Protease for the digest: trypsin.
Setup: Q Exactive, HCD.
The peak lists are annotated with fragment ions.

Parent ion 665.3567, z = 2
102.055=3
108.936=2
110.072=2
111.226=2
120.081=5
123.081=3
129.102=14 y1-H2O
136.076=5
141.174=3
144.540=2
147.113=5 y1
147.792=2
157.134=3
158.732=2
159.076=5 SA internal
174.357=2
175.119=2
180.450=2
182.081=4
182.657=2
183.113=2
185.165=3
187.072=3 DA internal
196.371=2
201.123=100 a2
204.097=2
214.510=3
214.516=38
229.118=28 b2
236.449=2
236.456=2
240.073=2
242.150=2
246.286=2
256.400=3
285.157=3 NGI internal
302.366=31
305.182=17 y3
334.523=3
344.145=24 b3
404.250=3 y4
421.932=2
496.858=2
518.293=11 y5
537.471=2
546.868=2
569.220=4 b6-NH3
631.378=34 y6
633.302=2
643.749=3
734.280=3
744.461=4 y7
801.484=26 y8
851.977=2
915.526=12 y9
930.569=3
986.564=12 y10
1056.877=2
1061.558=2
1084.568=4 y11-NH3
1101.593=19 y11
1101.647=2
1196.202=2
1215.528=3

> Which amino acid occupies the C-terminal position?
Lysine, K.

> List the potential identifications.
#1 DIDANGILNVSAK (high)